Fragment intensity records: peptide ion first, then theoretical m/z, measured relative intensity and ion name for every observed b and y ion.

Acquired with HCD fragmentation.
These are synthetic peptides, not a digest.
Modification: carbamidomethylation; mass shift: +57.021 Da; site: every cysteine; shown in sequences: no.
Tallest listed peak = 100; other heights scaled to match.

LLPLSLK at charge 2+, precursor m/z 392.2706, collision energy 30
147.113 10 y1
227.175 17 b2
260.197 7 y2
279.186 43 y5(2+)
335.729 1 y6(2+)
347.229 31 y3
460.313 15 y4
557.366 100 y5
670.450 4 y6

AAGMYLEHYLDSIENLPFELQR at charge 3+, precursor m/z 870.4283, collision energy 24
143.081 1 b2
175.119 3 y1
200.103 2 b3
303.178 3 y2
331.143 2 b4
395.216 25 y6(2+)
416.262 4 y3
437.200 1 b8(2+)
451.758 3 y7(2+)
494.207 1 b5
508.780 1 y8(2+)
518.732 1 b9(2+)
545.304 3 y4
573.301 1 y9(2+)
575.273 1 b10(2+)
607.291 1 b6
629.843 1 y10(2+)
632.787 3 b11(2+)
676.303 8 b12(2+)
692.373 4 y5
732.845 2 b13(2+)
736.333 1 b7
789.425 100 y6
797.366 8 b14(2+)
854.388 11 b15(2+)
873.392 1 b8
902.509 6 y7
910.930 21 b16(2+)
937.476 1 y15(2+)
959.456 1 b17(2+)
1001.997 1 y16(2+)
1016.552 11 y8
1036.456 2 b9
1058.539 1 y17(2+)
1097.512 1 b19(2+)
1140.071 1 y18(2+)
1145.595 9 y9
1149.540 4 b10
1154.054 1 b20(2+)
1234.102 1 y20(2+)
1258.679 1 y10
1264.567 4 b11
1345.711 1 y11
1351.599 5 b12
1460.738 1 y12
1464.683 2 b13
1593.725 2 b14
1707.768 1 b15
1820.852 2 b16

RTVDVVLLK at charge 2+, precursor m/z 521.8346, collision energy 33
147.113 49 y1
260.197 38 y2
286.164 1 b5(2+)
335.698 6 b6(2+)
373.281 12 y3
392.240 3 b7(2+)
472.251 27 b4
571.320 42 b5
571.418 4 y5
670.388 96 b6
783.472 100 b7
886.561 1 y8
896.556 30 b8

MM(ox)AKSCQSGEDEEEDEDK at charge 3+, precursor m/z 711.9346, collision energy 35
147.113 30 y1
262.140 53 y2
279.083 41 b2
350.120 24 b3
391.182 17 y3
478.215 12 b4
506.209 52 y4
635.252 58 y5
764.294 50 y6
892.842 15 y15(2+)
893.337 69 y7
928.360 43 y16(2+)
1001.878 17 y17(2+)
1008.364 100 y8
1137.407 25 y9
1194.428 76 y10
1281.460 68 y11

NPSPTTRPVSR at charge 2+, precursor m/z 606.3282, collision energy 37
175.119 65 y1
212.103 100 b2
262.151 10 y2
299.135 24 b3
361.219 5 y3
457.264 51 y8(2+)
458.272 82 y4
500.780 35 y9(2+)
549.307 86 y10(2+)
754.384 17 b7
913.521 52 y8
950.505 6 b9
1000.553 14 y9
1037.537 20 b10

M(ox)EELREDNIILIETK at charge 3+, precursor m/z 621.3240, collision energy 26
147.113 6 y1
248.160 30 y2
277.085 15 b2
302.189 4 y5(2+)
338.160 3 b5(2+)
358.731 12 y6(2+)
377.203 13 y3
402.681 2 b6(2+)
406.128 8 b3
415.273 1 y7(2+)
460.195 11 b7(2+)
490.287 34 y4
517.216 67 b8(2+)
519.212 1 b4
573.758 48 b9(2+)
594.330 20 y10(2+)
603.371 100 y5
630.300 13 b10(2+)
672.380 14 y11(2+)
686.842 7 b11(2+)
716.455 99 y6
728.922 28 y12(2+)
793.443 55 y13(2+)
804.356 3 b6
829.539 8 y7
857.965 21 y14(2+)
919.383 5 b7
943.582 5 y8
1033.426 45 b8
1146.510 26 b9
1259.594 4 b10
1372.678 1 b11

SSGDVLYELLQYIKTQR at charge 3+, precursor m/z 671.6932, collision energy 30
175.071 32 b2
175.119 6 y1
347.120 39 b4
404.225 18 y3
446.188 17 b5
468.767 8 y7(2+)
525.309 9 y8(2+)
532.320 18 y4
559.272 6 b6
581.851 18 y9(2+)
645.404 12 y5
646.372 35 y10(2+)
727.904 90 y11(2+)
784.446 100 y12(2+)
808.468 24 y6
833.980 19 y13(2+)
891.493 11 y14(2+)
920.004 52 y15(2+)
936.526 25 y7
963.520 8 y16(2+)
1049.610 18 y8
1162.694 7 y9
1291.737 7 y10

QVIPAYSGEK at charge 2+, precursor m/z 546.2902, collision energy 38
147.113 47 y1
228.134 39 b2
276.155 13 y2
333.177 12 y3
341.218 8 b3
376.185 29 y7(2+)
420.209 31 y4
583.272 31 y5
654.309 22 y6
751.362 100 y7
864.446 25 y8

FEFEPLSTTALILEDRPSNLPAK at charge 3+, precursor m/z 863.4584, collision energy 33
147.113 6 y1
218.150 2 y2
277.118 100 b2
315.203 28 y3
424.187 21 b3
428.287 3 y4
563.796 2 y10(2+)
620.338 3 y11(2+)
676.880 2 y12(2+)
726.414 4 y7
733.422 3 y13(2+)
768.941 4 y14(2+)
819.465 6 y15(2+)
869.989 8 y16(2+)
882.516 7 y8
913.505 26 y17(2+)
970.047 8 y18(2+)
997.543 6 y9
1018.573 54 y19(2+)
1083.094 4 y20(2+)
1126.585 8 y10
1156.628 6 y21(2+)
1221.631 1 b22(2+)
1239.669 18 y11
1352.753 12 y12
1465.837 7 y13
1536.874 4 y14
1637.922 2 y15
1826.002 2 y17

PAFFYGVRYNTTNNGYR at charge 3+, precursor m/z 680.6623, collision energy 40
169.097 100 b2
175.119 99 y1
316.166 24 b3
338.182 25 y2
509.247 9 y4
623.290 6 y5
679.334 8 y11(2+)
707.845 15 y12(2+)
724.337 9 y6
789.376 36 y13(2+)
825.385 11 y7
862.911 28 y14(2+)
936.445 30 y15(2+)
939.428 8 y8
971.963 37 y16(2+)
1102.491 14 y9

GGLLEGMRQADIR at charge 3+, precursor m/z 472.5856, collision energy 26
115.050 2 b2
175.119 2 y1
228.134 31 b3
288.203 72 y2
341.218 20 b4
379.717 1 y6(2+)
403.230 1 y3
445.237 2 y7(2+)
470.261 1 b5
473.748 40 y8(2+)
538.269 90 y9(2+)
594.811 100 y10(2+)
602.326 2 y5
651.353 12 y11(2+)
679.864 1 y12(2+)

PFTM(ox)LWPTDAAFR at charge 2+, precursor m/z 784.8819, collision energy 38
175.119 14 y1
245.128 20 b2
322.187 3 y2
346.176 17 b3
389.198 1 y7(2+)
393.224 3 y3
464.262 46 y4
493.212 19 b4
579.289 5 y5
606.296 6 b5
680.336 5 y6
777.389 100 y7
792.375 1 b6
963.468 41 y8
1076.552 19 y9
1223.588 2 y10
1324.635 2 y11